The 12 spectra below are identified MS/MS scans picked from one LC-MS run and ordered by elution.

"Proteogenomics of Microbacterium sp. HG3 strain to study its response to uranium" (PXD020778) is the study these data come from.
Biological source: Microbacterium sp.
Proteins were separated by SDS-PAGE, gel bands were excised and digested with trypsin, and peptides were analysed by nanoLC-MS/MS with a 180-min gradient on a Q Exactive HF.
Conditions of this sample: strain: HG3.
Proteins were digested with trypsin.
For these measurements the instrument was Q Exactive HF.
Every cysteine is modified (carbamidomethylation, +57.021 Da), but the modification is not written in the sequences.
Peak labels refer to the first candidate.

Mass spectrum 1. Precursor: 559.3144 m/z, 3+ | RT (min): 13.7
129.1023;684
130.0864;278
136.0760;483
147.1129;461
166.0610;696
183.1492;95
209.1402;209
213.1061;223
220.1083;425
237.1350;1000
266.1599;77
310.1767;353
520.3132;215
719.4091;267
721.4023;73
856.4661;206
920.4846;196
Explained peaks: 147.1129: y1, 310.1767: y2, 520.3132: y4, 719.4091: y7, 856.4661: y8, 237.1350: b2, 129.1023: y1-H2O, 130.0864: y1-NH3, 209.1402: a2, 266.1599: HK internal, 136.0760: immonium Y
Match: VHKVGDAIHGAAPIYK
Match probability: 90%
Competing matches: none in contention
PTMs: none

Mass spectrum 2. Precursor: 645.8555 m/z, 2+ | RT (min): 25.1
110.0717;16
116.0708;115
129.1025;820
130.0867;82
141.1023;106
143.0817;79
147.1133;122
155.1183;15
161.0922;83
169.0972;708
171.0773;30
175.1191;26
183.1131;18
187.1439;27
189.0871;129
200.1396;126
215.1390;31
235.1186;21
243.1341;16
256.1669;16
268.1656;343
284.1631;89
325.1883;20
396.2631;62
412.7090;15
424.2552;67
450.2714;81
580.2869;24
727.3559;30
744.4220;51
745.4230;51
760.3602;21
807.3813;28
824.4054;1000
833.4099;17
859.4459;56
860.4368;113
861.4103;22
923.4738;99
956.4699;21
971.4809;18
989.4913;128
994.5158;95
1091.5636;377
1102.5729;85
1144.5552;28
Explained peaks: 175.1191: y1, 580.2869: y5, 727.3559: y6, 824.4054: y7, 412.7090: y7^2, 923.4738: y8, 994.5158: y9, 1091.5636: y10, 200.1396: b2, 807.3813: y7-NH3, 183.1131: b2-NH3, 450.2714: b5-NH3, 268.1656: PAV internal, 396.2631: KPAV internal
Match: AKPAVPFGGQYR
Match probability: 90%
Competing matches: none in contention
PTMs: none

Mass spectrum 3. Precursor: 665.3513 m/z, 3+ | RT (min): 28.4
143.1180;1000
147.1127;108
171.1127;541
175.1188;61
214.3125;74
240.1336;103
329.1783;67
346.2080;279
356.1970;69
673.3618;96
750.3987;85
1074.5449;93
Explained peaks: 147.1127: y1, 346.2080: y3, 673.3618: y6, 1074.5449: y10, 171.1127: b2, 329.1783: y3-NH3, 143.1180: a2
Match: VAGNLQSHLTSNVNNVAQK
Match probability: 90%
Competing matches: none in contention
PTMs: none

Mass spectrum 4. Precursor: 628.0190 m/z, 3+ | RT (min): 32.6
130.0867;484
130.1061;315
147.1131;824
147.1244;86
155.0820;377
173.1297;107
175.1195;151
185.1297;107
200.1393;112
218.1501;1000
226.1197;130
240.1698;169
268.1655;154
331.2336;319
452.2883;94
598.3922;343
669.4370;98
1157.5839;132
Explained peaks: 147.1131: y1, 218.1501: y2, 331.2336: y3, 598.3922: y6, 130.0867: y1-NH3, 200.1393: y2-H2O, 155.0820: PG internal, 185.1297: IA internal, 226.1197: APG internal, 268.1655: VAP internal, 452.2883: PGIIA internal
Match: KTVDLDRDNGVAPGIIAK
Match probability: 90%
Competing matches: none in contention
PTMs: none

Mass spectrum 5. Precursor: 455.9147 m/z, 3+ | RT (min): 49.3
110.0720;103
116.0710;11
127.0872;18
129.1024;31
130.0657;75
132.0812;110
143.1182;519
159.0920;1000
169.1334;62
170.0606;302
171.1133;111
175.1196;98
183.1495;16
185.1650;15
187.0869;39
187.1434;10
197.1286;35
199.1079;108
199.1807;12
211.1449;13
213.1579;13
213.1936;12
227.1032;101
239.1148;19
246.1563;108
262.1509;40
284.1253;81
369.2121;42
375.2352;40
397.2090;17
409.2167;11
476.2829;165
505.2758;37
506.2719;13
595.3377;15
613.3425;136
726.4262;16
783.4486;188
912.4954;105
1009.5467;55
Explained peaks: 175.1196: y1, 262.1509: y2, 375.2352: y3, 476.2829: y4, 613.3425: y5, 726.4262: y6, 783.4486: y7, 912.4954: y8, 1009.5467: y9, 505.2758: y9^2, 171.1133: b2, 595.3377: y5-H2O, 143.1182: a2, 199.1079: PE-CO internal, 227.1032: PE internal, 239.1148: HT internal, 284.1253: PEG internal, 397.2090: PEGL internal, 409.2167: GLHT internal, 110.0720: immonium H, 159.0920: immonium W
Match: AVWPEGLHTLSR
Match probability: 99%
Competing matches: none in contention
PTMs: none

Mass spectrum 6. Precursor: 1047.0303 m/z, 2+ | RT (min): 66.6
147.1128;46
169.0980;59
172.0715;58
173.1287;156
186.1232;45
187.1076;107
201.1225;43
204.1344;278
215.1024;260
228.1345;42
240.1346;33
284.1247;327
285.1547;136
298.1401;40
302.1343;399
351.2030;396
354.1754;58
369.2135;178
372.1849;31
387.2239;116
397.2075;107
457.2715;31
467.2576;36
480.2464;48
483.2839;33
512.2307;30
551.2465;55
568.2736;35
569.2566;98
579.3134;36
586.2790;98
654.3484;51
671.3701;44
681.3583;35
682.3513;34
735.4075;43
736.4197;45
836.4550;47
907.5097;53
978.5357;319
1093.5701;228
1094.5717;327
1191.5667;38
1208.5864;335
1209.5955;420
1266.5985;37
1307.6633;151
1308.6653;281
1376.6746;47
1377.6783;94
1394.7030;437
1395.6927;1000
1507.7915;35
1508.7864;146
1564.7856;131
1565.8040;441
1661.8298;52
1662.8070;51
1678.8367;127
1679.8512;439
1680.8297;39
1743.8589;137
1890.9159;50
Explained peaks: 147.1128: y1, 204.1344: y2, 351.2030: y3, 480.2464: y4, 579.3134: y5, 735.4075: y6, 836.4550: y7, 907.5097: y8, 978.5357: y9, 1093.5701: y10, 1208.5864: y11, 1307.6633: y12, 1394.7030: y13, 1507.7915: y14, 1564.7856: y15, 1678.8367: y16, 215.1024: b2, 302.1343: b3, 586.2790: b6, 186.1232: y2-H2O, 1191.5667: y11-NH3, 1376.6746: y13-H2O, 1377.6783: y13-NH3, 1661.8298: y16-NH3, 284.1247: b3-H2O, 397.2075: b4-H2O, 512.2307: b5-NH3, 568.2736: b6-H2O, 569.2566: b6-NH3, 681.3583: b7-H2O, 682.3513: b7-NH3, 187.1076: a2, 172.0715: NG internal, 173.1287: SI-CO internal, 201.1225: SI internal, 228.1345: IN internal, 285.1547: ING internal, 372.1849: SING internal, 1209.5955: y11 M+1
Match: VDSINGLSVDDAATRVEFGK
Match probability: 99%
Competing matches: none in contention
PTMs: none

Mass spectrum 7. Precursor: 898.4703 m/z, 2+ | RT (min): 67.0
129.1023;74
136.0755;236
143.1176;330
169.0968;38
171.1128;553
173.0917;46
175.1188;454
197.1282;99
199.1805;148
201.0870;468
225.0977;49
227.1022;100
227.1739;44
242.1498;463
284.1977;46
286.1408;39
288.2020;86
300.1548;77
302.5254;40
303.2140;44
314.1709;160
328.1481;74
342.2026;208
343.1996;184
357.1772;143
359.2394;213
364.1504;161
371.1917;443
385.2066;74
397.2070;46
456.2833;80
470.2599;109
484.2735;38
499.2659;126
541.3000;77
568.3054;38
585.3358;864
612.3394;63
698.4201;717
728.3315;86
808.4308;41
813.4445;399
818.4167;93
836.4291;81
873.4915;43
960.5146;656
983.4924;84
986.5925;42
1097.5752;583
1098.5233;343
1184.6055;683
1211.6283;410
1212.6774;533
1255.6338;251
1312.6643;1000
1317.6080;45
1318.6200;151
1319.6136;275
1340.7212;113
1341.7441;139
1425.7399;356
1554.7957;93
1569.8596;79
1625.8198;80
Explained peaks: 175.1188: y1, 288.2020: y2, 359.2394: y3, 585.3358: y5, 698.4201: y6, 813.4445: y7, 960.5146: y8, 1097.5752: y9, 1184.6055: y10, 1255.6338: y11, 1312.6643: y12, 1425.7399: y13, 1554.7957: y14, 1625.8198: y15, 171.1128: b2, 242.1498: b3, 371.1917: b4, 484.2735: b5, 541.3000: b6, 612.3394: b7, 836.4291: b9, 983.4924: b10, 1098.5233: b11, 568.3054: y5-NH3, 818.4167: b9-H2O, 143.1176: a2, 343.1996: a4, 456.2833: a5, 808.4308: a9, 173.0917: AE-CO internal, 201.0870: AE internal, 225.0977: SH internal, 227.1022: PE internal, 300.1548: VAE internal, 314.1709: AEL internal
Match: AVAELGASHFDIPEAIR
Match probability: 99%
Competing matches: none in contention
PTMs: none

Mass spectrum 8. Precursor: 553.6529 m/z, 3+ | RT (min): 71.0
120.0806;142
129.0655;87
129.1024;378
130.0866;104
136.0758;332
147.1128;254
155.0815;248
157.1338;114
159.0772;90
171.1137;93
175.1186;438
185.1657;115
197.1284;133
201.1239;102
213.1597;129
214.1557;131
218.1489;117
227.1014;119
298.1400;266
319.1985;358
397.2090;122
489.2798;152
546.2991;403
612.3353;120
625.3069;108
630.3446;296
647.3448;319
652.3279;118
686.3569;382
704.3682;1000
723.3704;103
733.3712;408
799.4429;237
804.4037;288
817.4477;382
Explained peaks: 175.1186: y1, 489.2798: y5, 546.2991: y6, 647.3448: y7, 704.3682: y8, 817.4477: y9, 630.3446: b6, 686.3569: y8-H2O, 799.4429: y9-H2O, 612.3353: b6-H2O, 214.1557: a2, 159.0772: GT internal, 171.1137: IG internal, 185.1657: VL-CO internal, 201.1239: IS internal, 213.1597: VL internal
Match: QISTTVLVIGTGGSGLR
Match probability: 90%
Competing matches: none in contention
PTMs: none

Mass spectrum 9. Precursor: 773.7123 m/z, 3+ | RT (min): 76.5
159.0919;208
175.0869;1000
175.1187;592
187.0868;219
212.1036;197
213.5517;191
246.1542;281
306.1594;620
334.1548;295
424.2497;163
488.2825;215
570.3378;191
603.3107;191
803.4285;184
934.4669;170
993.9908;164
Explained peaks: 175.1187: y1, 246.1542: y2, 488.2825: y4, 603.3107: y5, 803.4285: y7, 934.4669: y8, 334.1548: b2, 306.1594: a2, 212.1036: NP internal, 159.0919: immonium W
Match: FWAEIDRNPGAQMTVDLEAR
Match probability: 90%
Competing matches: none in contention
PTMs: none

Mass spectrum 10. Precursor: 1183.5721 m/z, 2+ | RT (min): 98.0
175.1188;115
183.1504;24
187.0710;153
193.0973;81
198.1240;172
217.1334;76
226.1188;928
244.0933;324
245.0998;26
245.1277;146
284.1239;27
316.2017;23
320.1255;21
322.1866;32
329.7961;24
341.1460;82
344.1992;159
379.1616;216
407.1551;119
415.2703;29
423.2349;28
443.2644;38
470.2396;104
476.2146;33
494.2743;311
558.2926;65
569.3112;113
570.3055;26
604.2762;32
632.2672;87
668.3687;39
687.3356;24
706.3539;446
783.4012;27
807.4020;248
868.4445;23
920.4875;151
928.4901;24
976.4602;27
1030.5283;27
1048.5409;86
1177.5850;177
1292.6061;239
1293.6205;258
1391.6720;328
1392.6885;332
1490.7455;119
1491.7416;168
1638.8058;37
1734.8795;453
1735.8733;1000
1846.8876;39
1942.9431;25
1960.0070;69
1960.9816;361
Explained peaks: 175.1188: y1, 322.1866: y2, 423.2349: y3, 494.2743: y4, 706.3539: y6, 807.4020: y7, 920.4875: y8, 1048.5409: y9, 1177.5850: y10, 1292.6061: y11, 1391.6720: y12, 1490.7455: y13, 1734.8795: y15, 1960.0070: y17, 187.0710: b2, 244.0933: b3, 407.1551: b4, 632.2672: b6, 1030.5283: y9-H2O, 687.3356: y12-H2O^2, 1942.9431: y17-NH3, 379.1616: a4, 604.2762: a6, 198.1240: PQ-CO internal, 217.1334: PF-CO internal, 226.1188: PQ internal, 245.1277: PF internal, 284.1239: PDA internal, 344.1992: PFV internal, 443.2644: PFVV internal, 470.2396: PQPF internal, 558.2926: PFVVD internal, 569.3112: PQPFV internal, 1293.6205: y11 M+1, 1491.7416: y13 M+1
Match: DAGYPQPFVVDEQLTPDATFR
Match probability: 99%
Competing matches: none in contention
PTMs: none

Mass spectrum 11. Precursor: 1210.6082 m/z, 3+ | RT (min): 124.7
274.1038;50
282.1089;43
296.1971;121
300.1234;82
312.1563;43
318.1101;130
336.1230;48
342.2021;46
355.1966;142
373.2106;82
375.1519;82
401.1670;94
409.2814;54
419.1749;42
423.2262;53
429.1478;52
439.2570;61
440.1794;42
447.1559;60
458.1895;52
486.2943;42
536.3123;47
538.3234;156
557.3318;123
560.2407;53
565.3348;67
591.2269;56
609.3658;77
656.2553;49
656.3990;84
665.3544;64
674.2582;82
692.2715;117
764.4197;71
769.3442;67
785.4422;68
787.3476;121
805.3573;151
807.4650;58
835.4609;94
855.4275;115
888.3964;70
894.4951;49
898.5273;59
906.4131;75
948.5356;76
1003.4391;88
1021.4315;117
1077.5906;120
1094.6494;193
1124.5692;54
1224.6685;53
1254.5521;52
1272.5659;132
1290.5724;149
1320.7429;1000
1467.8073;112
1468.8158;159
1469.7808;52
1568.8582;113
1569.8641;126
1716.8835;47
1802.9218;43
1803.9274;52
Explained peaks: 373.2106: y3, 486.2943: y4, 557.3318: y5, 656.3990: y6, 785.4422: y7, 898.5273: y8, 1094.6494: y10, 1320.7429: y12, 1467.8073: y13, 1568.8582: y14, 1802.9218: y16, 1469.7808: y27^2, 419.1749: b4, 591.2269: b6, 692.2715: b7, 805.3573: b8, 906.4131: b9, 1021.4315: b10, 1290.5724: b13, 355.1966: y3-H2O, 300.1234: b3-H2O, 401.1670: b4-H2O, 458.1895: b5-H2O, 674.2582: b7-H2O, 787.3476: b8-H2O, 888.3964: b9-H2O, 1272.5659: b13-H2O, 274.1038: TGD internal, 296.1971: PVV internal, 318.1101: SM[Oxidation]T-H2O internal, 336.1230: SM[Oxidation]T internal, 342.2021: VLE internal, 375.1519: TTGD internal, 409.2814: PVVL internal, 423.2262: PEPV internal, 439.2570: EPVI internal, 536.3123: PEPVI internal, 538.3234: PVVLE internal, 565.3348: PTAPVV internal, 609.3658: PVIEVA internal, 665.3544: PEPVIE internal, 1468.8158: y13 M+1, 1569.8641: y14 M+1, 1803.9274: y16 M+1
Match: DTTTGDTLTDPTAPVVLESM[Oxidation]TFPEPVIEVAIEPK
Match probability: 99%
Competing matches: none in contention
PTMs: oxidation on M20

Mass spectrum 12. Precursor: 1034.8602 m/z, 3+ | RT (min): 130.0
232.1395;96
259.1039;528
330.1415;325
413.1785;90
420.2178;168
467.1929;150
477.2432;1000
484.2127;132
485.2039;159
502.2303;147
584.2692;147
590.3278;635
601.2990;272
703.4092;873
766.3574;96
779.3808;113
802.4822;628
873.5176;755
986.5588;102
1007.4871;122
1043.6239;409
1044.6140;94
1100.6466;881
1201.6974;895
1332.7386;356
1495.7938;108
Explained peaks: 232.1395: y2, 420.2178: y4, 477.2432: y5, 590.3278: y6, 703.4092: y7, 802.4822: y8, 873.5176: y9, 1043.6239: y11, 1100.6466: y12, 1201.6974: y13, 1332.7386: y14, 1495.7938: y15, 259.1039: b3, 330.1415: b4, 502.2303: b6, 601.2990: b7, 413.1785: b5-H2O, 484.2127: b6-H2O, 485.2039: b6-NH3, 584.2692: b7-NH3
Match: NSGATAVVEGVGDHALEYMTGGLAVILGSTGR
Match probability: 99%
Competing matches: none in contention
PTMs: none